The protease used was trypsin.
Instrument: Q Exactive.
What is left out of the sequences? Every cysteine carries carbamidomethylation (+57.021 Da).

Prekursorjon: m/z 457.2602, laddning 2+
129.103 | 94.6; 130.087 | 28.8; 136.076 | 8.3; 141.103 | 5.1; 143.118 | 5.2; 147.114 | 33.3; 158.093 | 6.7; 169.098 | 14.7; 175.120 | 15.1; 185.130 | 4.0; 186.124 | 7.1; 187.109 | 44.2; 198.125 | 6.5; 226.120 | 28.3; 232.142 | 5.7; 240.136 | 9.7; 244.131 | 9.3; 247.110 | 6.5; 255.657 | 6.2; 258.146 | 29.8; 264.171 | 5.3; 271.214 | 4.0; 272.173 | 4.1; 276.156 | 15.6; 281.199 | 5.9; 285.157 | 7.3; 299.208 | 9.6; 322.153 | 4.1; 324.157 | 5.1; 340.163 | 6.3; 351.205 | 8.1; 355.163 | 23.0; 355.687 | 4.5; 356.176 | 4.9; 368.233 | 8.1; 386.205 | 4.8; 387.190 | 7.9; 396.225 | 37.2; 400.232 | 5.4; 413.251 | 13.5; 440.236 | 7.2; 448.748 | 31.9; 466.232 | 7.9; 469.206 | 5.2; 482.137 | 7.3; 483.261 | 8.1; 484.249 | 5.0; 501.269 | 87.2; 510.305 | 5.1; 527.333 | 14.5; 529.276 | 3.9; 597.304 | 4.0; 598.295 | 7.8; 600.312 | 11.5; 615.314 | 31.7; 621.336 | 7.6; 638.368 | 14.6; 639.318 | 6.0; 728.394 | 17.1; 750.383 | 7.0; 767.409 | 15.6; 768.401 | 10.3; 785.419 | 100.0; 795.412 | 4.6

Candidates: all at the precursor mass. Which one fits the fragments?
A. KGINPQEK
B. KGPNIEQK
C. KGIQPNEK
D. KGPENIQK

A, which is KGINPQEK. b and y ions with a match: 13 for A, 7 for B, 10 for C and 5 for D.

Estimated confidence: 0.99
Peaks accounted for: 129.103 -> y1-H2O+; 130.087 -> y1-NH3+; 147.114 -> y1+; 169.098 -> b2-NH3+; 186.124 -> b2+; 198.125 -> b4-H2O++; 226.120 -> internal PQ; 255.657 -> b5++; 258.146 -> y2-H2O+; 271.214 -> a3+; 276.156 -> y2+; 281.199 -> b3-H2O+; 285.157 -> internal GIN; 299.208 -> b3+; 340.163 -> internal NPQ; 355.163 -> internal PQE; 386.205 -> y3-H2O+; 387.190 -> y3-NH3+; 396.225 -> b4-NH3+; 413.251 -> b4+; 448.748 -> precursor-NH3++; 469.206 -> internal NPQE; 483.261 -> y4-H2O+; 484.249 -> y4-NH3+; 501.269 -> y4+; 510.305 -> b5+; 597.304 -> y5-H2O+; 598.295 -> y5-NH3+; 615.314 -> y5+; 621.336 -> b6-NH3+; 638.368 -> b6+; 728.394 -> y6+; 750.383 -> b7-NH3+; 767.409 -> b7+; 768.401 -> y7-NH3+; 785.419 -> y7+